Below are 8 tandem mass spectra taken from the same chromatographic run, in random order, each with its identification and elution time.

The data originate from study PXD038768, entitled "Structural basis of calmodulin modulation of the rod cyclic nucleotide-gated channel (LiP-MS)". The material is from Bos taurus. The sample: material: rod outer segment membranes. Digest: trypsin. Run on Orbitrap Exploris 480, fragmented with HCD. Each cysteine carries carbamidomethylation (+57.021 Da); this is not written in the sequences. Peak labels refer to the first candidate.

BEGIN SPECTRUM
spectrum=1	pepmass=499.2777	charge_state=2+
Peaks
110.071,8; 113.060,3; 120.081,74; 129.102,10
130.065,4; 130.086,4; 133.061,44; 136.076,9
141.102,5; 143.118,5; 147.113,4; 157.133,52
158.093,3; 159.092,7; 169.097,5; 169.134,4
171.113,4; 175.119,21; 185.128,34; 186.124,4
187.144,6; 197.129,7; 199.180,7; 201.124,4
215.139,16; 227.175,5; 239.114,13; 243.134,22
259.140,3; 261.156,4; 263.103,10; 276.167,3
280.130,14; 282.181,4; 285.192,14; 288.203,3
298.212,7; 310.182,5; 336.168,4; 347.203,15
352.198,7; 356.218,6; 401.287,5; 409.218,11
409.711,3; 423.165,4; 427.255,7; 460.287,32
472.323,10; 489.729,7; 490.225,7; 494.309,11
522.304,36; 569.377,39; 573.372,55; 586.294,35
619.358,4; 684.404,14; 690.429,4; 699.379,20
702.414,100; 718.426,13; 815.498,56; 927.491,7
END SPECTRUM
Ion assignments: 110.071 is imm(H) | 120.081 is imm(F) | 133.061 is y1 | 239.114 is b2 | 263.103 is y2-NH3 | 280.130 is y2 | 310.182 is b6^2+ | 352.198 is b3 | 409.218 is b4 | 494.309 is a5 | 522.304 is b5 | 619.358 is b6 | 690.429 is a7 | 718.426 is b7
Candidates:
* THLGLPVFN 99%
tR = 94.9 min

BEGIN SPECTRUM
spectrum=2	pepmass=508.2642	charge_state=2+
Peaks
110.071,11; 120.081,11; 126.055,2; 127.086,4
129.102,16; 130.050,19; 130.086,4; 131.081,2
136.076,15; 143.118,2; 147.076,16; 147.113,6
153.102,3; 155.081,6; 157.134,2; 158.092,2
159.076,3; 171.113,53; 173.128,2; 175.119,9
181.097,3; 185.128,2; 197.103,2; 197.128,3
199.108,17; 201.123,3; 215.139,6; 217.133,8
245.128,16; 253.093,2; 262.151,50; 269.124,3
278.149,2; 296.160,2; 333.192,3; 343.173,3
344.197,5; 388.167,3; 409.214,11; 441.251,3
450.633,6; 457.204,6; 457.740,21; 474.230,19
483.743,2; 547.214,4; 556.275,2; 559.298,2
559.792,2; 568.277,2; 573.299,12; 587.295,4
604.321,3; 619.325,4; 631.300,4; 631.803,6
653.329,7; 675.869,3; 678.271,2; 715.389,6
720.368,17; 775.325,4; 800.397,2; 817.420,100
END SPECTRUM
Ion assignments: 120.081 is imm(F) | 158.092 is y1-NH3 | 171.113 is a2 | 175.119 is y1 | 181.097 is b2-H2O | 197.128 is VP internal | 199.108 is b2 | 217.133 is PF-CO internal | 245.128 is PF internal | 262.151 is y2 | 278.149 is b3-H2O | 296.160 is b3 | 344.197 is PFV internal | 409.214 is y7^2+ | 441.251 is PPFV internal | 457.204 is y4-NH3 | 457.740 is y8^2+ | 474.230 is y4 | 556.275 is y5-NH3 | 573.299 is y5 | 653.329 is PPFVPD internal | 720.368 is y6 | 800.397 is y7-NH3 | 817.420 is y7
Candidates:
* TPPFVPDSR 99%
tR = 56.1 min

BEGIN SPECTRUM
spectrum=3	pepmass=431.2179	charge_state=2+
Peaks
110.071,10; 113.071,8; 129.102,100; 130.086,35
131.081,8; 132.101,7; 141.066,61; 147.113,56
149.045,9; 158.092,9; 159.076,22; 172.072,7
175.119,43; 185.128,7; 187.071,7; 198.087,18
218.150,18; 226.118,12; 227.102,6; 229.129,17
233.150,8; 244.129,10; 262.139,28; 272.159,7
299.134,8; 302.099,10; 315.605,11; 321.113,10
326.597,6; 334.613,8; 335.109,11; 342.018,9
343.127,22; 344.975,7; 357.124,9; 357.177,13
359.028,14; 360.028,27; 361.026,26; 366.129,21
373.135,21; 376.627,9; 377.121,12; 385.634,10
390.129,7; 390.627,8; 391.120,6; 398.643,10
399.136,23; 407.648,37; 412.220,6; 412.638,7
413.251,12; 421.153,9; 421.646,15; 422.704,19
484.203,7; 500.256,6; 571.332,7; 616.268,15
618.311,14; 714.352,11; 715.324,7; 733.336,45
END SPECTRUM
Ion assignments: 129.102 is y1-H2O | 130.086 is y1-NH3 | 147.113 is y1 | 226.118 is b2-H2O | 227.102 is b2-NH3 | 244.129 is b2 | 262.139 is y2 | 302.099 is DAD internal | 357.177 is ADAV internal | 373.135 is DADA internal | 422.704 is p-NH3^2+ | 484.203 is b5-NH3 | 618.311 is y6 | 715.324 is b7 | 733.336 is y7
Candidates:
* KDADAVDK 95%
tR = 0.7 min

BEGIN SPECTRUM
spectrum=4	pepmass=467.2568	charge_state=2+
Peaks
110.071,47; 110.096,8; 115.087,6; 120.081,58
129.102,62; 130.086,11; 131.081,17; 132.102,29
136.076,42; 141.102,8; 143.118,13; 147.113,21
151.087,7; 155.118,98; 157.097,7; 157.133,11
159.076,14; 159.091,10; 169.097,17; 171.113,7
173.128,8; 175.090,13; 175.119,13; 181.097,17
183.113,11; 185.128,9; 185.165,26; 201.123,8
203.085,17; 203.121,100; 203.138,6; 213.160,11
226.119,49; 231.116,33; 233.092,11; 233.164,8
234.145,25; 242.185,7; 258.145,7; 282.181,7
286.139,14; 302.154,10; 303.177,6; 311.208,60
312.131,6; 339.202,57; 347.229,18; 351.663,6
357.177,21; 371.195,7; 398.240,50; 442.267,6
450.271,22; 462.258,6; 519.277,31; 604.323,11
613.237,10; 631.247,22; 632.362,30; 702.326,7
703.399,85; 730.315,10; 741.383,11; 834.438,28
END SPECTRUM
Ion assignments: 129.102 is y1-H2O | 130.086 is y1-NH3 | 147.113 is y1 | 203.121 is a2 | 231.116 is b2 | 234.145 is y2 | 286.139 is LGD internal | 302.154 is b3 | 347.229 is y3 | 357.177 is ALGD internal | 462.258 is y4 | 519.277 is y5 | 632.362 is y6 | 703.399 is y7 | 834.438 is y8
Candidates:
* VMALGDLSK 99%
tR = 64.7 min

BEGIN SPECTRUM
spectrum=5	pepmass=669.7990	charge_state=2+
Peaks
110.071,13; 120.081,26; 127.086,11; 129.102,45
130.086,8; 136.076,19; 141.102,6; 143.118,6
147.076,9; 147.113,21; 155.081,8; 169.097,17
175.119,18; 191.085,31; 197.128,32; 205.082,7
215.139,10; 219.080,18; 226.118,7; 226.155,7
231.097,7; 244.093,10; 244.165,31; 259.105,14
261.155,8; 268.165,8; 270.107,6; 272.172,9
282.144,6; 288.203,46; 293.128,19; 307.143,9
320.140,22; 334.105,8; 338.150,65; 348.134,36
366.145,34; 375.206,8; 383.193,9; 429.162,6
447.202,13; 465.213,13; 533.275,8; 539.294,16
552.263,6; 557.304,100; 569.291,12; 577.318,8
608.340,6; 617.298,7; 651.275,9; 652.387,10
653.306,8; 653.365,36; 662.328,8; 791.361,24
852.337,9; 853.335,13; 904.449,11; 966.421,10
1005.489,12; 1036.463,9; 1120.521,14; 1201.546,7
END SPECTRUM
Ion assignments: 129.102 is y1-H2O | 130.086 is y1-NH3 | 147.113 is y1 | 155.081 is b2-CH4SO | 191.085 is a2 | 219.080 is b2 | 226.155 is y2-H2O | 244.165 is y2 | 270.107 is b3-CH4SO | 334.105 is b3 | 375.206 is y3 | 533.275 is y5 | 791.361 is y7 | 904.449 is y8 | 1005.489 is y9 | 1120.521 is y10
Candidates:
* M(+15.99)ADTIEEGTMPK 99%
tR = 45.3 min

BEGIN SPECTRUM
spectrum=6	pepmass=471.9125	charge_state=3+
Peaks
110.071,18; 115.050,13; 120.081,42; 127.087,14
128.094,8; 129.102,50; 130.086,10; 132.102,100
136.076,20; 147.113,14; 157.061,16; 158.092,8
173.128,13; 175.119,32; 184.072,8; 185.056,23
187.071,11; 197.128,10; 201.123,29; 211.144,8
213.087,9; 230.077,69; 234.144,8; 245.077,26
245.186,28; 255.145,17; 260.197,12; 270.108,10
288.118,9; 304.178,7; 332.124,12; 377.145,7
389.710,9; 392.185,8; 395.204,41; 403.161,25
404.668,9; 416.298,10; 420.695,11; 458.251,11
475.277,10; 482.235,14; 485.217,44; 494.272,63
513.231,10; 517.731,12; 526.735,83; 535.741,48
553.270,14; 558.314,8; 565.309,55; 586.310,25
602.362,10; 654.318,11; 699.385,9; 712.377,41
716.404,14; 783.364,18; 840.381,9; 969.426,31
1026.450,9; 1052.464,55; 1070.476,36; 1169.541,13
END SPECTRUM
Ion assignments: 110.071 is imm(H) | 132.102 is y1 | 245.186 is y2 | 270.108 is TEG-H2O internal | 288.118 is TEG internal | 392.185 is b7^2+ | 420.695 is b8^2+ | 482.235 is b4 | 485.217 is b9^2+ | 526.735 is b10-H2O^2+ | 535.741 is b10^2+ | 553.270 is b5 | 654.318 is b6 | 783.364 is b7 | 840.381 is b8 | 969.426 is b9 | 1052.464 is b10-H2O | 1070.476 is b10 | 1169.541 is b11
Candidates:
* KSEHATEGETVIL 99%
tR = 53.0 min

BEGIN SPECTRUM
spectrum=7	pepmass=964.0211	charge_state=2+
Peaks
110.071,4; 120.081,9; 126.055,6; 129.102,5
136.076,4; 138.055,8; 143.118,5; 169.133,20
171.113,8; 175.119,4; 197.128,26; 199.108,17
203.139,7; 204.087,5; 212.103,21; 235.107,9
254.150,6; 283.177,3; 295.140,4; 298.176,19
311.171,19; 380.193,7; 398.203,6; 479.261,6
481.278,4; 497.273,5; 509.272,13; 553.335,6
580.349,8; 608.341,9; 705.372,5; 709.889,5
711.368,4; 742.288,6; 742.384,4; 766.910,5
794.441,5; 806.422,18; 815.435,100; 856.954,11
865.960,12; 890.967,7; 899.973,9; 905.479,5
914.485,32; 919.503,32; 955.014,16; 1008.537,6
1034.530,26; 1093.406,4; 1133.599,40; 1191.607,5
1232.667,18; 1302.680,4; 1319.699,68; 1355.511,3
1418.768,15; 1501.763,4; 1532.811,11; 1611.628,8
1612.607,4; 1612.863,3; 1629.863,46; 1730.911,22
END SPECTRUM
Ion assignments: 129.102 is y1-H2O | 169.133 is a2 | 171.113 is PT-CO internal | 197.128 is b2 | 199.108 is PT internal | 212.103 is PN internal | 298.176 is b3 | 311.171 is PNV internal | 398.203 is PNVS internal | 481.278 is a5 | 497.273 is PNVSV internal | 509.272 is b5 | 580.349 is a6 | 608.341 is b6 | 705.372 is y5 | 709.889 is y12^2+ | 766.910 is y13^2+ | 794.441 is b8 | 806.422 is y6 | 815.435 is y14^2+ | 856.954 is y15-H2O^2+ | 865.960 is y15^2+ | 890.967 is b16^2+ | 905.479 is y16-H2O^2+ | 914.485 is y16^2+ | 919.503 is y7 | 955.014 is p-H2O^2+ | 1008.537 is b10 | 1034.530 is y8 | 1133.599 is y9 | 1232.667 is y10 | 1302.680 is y11-NH3 | 1319.699 is y11 | 1418.768 is y12 | 1532.811 is y13 | 1629.863 is y14 | 1730.911 is y15
Candidates:
* VPTPNVSVVDLTCRLEK 99%
tR = 98.1 min

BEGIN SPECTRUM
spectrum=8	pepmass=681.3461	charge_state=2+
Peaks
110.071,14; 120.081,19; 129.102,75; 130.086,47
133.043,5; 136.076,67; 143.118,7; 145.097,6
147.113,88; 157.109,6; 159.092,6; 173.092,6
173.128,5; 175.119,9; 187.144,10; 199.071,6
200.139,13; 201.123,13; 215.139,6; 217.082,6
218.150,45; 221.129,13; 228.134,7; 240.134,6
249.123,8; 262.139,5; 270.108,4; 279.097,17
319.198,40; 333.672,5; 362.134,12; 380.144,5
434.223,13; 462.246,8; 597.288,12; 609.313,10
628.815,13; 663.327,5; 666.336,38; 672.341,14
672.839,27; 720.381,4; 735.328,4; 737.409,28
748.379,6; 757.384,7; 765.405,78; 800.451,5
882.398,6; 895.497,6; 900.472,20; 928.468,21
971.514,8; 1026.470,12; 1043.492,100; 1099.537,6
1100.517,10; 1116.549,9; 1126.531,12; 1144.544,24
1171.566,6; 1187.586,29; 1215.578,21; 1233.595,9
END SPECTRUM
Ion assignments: 120.081 is imm(F) | 129.102 is y1-H2O | 130.086 is y1-NH3 | 136.076 is imm(Y) | 145.097 is TA-CO internal | 147.113 is y1 | 173.092 is TA internal | 199.071 is DT-H2O internal | 200.139 is y2-H2O | 201.123 is y2-NH3 | 217.082 is DT internal | 218.150 is y2 | 279.097 is YD internal | 319.198 is y3 | 333.672 is b6^2+ | 362.134 is YDT-H2O internal | 380.144 is YDT internal | 434.223 is y4 | 462.246 is b4 | 597.288 is y5 | 609.313 is b5 | 666.336 is b6 | 672.341 is p-H2O^2+ | 672.839 is p-NH3^2+ | 737.409 is a7 | 748.379 is b7-NH3 | 765.405 is b7 | 900.472 is a8 | 928.468 is b8 | 1026.470 is b9-NH3 | 1043.492 is b9 | 1116.549 is a10 | 1126.531 is b10-H2O | 1144.544 is b10 | 1187.586 is a11 | 1215.578 is b11
Candidates:
* RAAYFGVYDTAK 99%
tR = 57.9 min